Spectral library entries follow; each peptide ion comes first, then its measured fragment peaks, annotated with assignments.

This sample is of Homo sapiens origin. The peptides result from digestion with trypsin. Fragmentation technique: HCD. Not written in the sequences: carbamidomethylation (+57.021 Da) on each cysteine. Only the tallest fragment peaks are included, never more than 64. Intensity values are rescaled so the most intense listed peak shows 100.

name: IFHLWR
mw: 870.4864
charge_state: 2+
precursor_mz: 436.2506
productMz: [110.0719, 120.0814, 129.1026, 130.0870, 133.0863, 136.0763, 138.0671, 147.1134, 158.0931, 159.0927, 166.0621, 175.1194, 223.1556, 233.1654, 233.1884, 234.1467, 251.1510, 253.1418, 257.1403, 261.1602, 268.1084, 272.1761, 285.1351, 300.1713, 306.1750, 327.1456, 344.1732, 354.2300, 361.1992, 362.6935, 379.7095, 395.1604, 398.2194, 418.7311, 419.2251, 439.2452, 457.2569, 459.2971, 474.2836, 516.2226, 544.7339, 580.7693, 593.3312, 594.3222, 595.3170, 611.3428, 706.3629, 741.3876, 758.4112]
height: [30, 32, 6, 2, 1, 3, 1, 3, 2, 1, 1, 19, 10, 30, 1, 1, 14, 2, 5, 5, 4, 1, 17, 2, 100, 1, 4, 1, 28, 1, 29, 6, 17, 1, 4, 1, 1, 2, 65, 1, 9, 1, 1, 6, 2, 85, 1, 1, 27]
ion: ["Imm-H", "Imm-F", null, null, null, null, null, null, "y1-NH3", "Imm-W", null, "y1", "int(HL-CO)", "a2", null, null, "int(HL)", null, "int(FH-CO)", "b2", null, "int(LW-CO)", "int(FH)", "int(LW)", "y4^2", null, "y2-NH3", null, "y2", null, "y5^2", null, "b3", null, null, null, "y3-NH3", null, "y3", null, null, null, "y4-H2O", "y4-NH3", null, "y4", null, "y5-NH3", "y5"]
Chance of being right: 0.99

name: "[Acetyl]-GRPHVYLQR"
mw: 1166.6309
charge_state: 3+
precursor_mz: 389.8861
productMz: [110.0722, 112.0876, 115.0875, 116.0711, 129.1034, 136.0764, 140.0823, 147.1137, 154.0618, 157.1091, 158.0934, 171.0886, 175.1199, 207.1249, 210.6281, 223.6362, 226.1197, 228.1463, 231.6333, 235.1200, 235.1454, 242.1501, 244.1302, 245.6307, 249.1611, 251.1134, 252.0993, 256.1416, 263.1409, 268.1421, 269.1247, 274.1890, 277.1561, 284.0107, 286.1523, 295.1660, 303.1790, 353.1939, 362.7003, 363.2248, 373.2102, 376.6987, 381.2262, 382.2106, 399.2378, 416.2637, 445.2317, 446.2644, 462.2596, 473.2230, 490.2546, 544.2916, 561.3264, 562.3009, 579.3279, 589.3225, 678.3958, 752.3896]
height: [16, 4, 3, 3, 1, 24, 1, 2, 2, 2, 4, 1, 26, 8, 5, 2, 3, 3, 59, 3, 9, 4, 2, 18, 6, 2, 2, 25, 3, 6, 4, 4, 4, 3, 12, 3, 13, 8, 2, 2, 3, 2, 3, 3, 5, 35, 2, 2, 31, 3, 100, 2, 8, 6, 80, 11, 16, 2]
ion: ["Imm-H", "Imm-R-NH3", null, null, null, "Imm-Y", null, null, null, "y1-H2O", "y1-NH3", null, "y1", "int(PH-CO)", null, null, null, "a2", null, "int(PH)", "int(VY-CO)", "int(LQ)", null, "b4^2", "int(YL-CO)", null, null, "b2", "int(VY)", null, null, null, "int(YL)", null, "y2-NH3", "b5^2", "y2", "b3", null, null, null, "b6^2", null, null, "y3-NH3", "y3", null, null, "a4", "b4-NH3", "b4", null, "a5", "y4-NH3", "y4", "b5", "y5", "b6"]
Chance of being right: 0.99

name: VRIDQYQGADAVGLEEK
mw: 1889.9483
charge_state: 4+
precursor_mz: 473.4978
productMz: [101.0717, 102.0553, 104.0530, 110.0716, 120.0812, 129.0665, 129.1026, 130.0658, 130.0867, 132.0810, 136.0760, 143.1182, 147.1133, 157.1337, 159.0765, 159.0915, 171.1130, 173.1288, 185.1289, 187.0708, 201.1240, 215.1394, 239.1505, 240.1340, 243.1342, 244.0927, 245.0773, 258.1460, 267.1503, 274.1182, 276.1564, 283.1449, 292.1285, 300.1551, 311.1395, 315.1294, 355.1244, 365.6994, 374.2097, 387.1873, 405.1994, 407.2320, 452.2366, 480.7466, 484.2889, 518.2839, 543.7469, 559.7712, 569.3378, 573.7822, 574.2768, 575.3052, 612.3482, 632.3332, 635.3371, 674.3690, 732.3797, 745.4144, 747.4114, 760.4059, 761.3836, 775.4103, 903.4693, 1146.5437]
height: [18, 12, 4, 4, 42, 17, 35, 8, 21, 5, 82, 28, 46, 11, 5, 4, 20, 26, 5, 8, 17, 8, 8, 8, 8, 20, 10, 22, 4, 13, 23, 25, 5, 8, 4, 4, 9, 12, 13, 27, 21, 16, 4, 11, 23, 14, 9, 19, 9, 9, 4, 100, 50, 8, 13, 13, 4, 21, 9, 8, 13, 23, 17, 9]
ion: ["Imm-Q", "Imm-E", null, null, null, "int(GA)", "y1-H2O", null, "y1-NH3", null, "Imm-Y", "int(AV-CO)", "y1", null, "int(AD-CO)", null, "int(AV)", null, null, "int(AD)", null, "int(LE-CO)", "b2-NH3", null, "int(LE)", "int(DQ)", null, "y2-H2O", null, null, "y2", null, "int(QY)", "int(GLE)", null, "int(GADA)", null, null, null, "y3-H2O", "y3", null, "b7^2", "b8^2", "b4", "y4", null, null, null, "b10^2", null, "y5", "b5", null, null, "y6", null, "y7", null, null, null, "b6", "b7", null]
Chance of being right: 0.99